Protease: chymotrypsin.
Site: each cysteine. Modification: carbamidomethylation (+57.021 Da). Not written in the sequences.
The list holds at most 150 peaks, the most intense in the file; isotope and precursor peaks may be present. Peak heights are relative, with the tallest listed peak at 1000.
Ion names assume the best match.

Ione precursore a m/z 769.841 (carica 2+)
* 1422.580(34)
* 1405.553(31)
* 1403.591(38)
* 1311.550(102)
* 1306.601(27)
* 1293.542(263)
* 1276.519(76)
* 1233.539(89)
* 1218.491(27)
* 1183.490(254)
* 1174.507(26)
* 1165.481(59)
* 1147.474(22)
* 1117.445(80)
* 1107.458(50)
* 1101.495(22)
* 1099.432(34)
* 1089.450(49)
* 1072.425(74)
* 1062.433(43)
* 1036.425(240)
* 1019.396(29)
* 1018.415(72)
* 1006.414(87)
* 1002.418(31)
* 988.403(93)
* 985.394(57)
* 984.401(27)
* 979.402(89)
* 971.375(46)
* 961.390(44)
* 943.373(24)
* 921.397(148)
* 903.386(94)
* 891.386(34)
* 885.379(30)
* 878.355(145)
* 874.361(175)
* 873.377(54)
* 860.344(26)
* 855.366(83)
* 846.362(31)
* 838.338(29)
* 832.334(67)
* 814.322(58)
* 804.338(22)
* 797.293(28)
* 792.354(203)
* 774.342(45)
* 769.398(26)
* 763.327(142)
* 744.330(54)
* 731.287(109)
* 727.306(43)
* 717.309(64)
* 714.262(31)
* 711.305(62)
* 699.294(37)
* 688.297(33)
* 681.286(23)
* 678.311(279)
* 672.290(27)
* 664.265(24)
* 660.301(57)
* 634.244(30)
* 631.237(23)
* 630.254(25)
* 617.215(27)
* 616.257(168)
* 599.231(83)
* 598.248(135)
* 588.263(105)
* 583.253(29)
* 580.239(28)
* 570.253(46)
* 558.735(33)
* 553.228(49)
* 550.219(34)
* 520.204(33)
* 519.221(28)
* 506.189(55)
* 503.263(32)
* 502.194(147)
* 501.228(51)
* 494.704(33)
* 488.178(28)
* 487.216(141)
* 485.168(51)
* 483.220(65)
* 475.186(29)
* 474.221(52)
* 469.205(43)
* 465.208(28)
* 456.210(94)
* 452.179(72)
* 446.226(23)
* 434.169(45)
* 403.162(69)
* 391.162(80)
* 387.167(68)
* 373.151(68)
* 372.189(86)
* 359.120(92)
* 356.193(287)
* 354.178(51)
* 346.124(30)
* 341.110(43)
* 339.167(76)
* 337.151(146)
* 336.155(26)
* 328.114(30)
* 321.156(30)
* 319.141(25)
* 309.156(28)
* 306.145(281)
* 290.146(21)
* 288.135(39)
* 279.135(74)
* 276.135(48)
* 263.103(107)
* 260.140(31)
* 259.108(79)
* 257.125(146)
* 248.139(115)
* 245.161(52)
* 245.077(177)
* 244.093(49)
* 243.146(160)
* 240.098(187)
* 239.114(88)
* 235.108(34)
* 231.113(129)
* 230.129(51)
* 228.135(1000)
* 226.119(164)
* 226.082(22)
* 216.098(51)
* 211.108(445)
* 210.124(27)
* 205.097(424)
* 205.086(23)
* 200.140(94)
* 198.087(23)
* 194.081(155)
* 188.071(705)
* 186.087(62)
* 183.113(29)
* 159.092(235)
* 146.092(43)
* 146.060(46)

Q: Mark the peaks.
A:
228.135 → b2
211.108 → b2-NH3
205.097 → y1
356.193 → b3
306.145 → y2
678.311 → y5
1293.542 → y10-H2O
1183.490 → y9
1036.425 → y8
159.092 → imm(W)
792.354 → y6
245.077 → internal-DE
243.146 → internal-NK
921.397 → y7
257.125 → internal-QQ
487.216 → internal-DENK
248.139 → internal-QF-CO
263.103 → internal-FD
1311.550 → y10
903.386 → y7-H2O
200.140 → a2
359.120 → internal-DEN
1233.539 → b10
372.189 → internal-ENK
391.162 → internal-QFD
339.167 → b3-NH3
1018.415 → y8-H2O
403.162 → y3-H2O
711.305 → y11-H2O^2
1165.481 → y9-H2O
660.301 → y5-H2O
506.189 → internal-FDEN
474.221 → internal-KEDT
501.228 → internal-ENKE
216.098 → internal-EN-CO
354.178 → internal-ENK-H2O
244.093 → internal-EN
276.135 → internal-QF
774.342 → y6-H2O
341.110 → internal-DEN-H2O
288.135 → y2-H2O
550.219 → y4
1422.580 → y11-NH3
235.108 → internal-FD-CO
520.204 → internal-QFDE
503.263 → b4
346.124 → internal-EDT
328.114 → internal-EDT-H2O
1019.396 → y8-NH3
519.221 → internal-QQFD
210.124 → b2-H2O
1101.495 → b9-NH3
226.082 → internal-EN-H2O

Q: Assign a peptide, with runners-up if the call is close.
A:
* VQQFDENKEDTW (99%)

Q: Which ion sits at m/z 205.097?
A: Ion: y1. m/z: 205.097. Corresponds to the last residue (W), charge 1+.

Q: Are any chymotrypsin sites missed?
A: The missed-cleavage count is 1, with no cut after F4.

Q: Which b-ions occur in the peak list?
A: b2, b3, b4 and b10.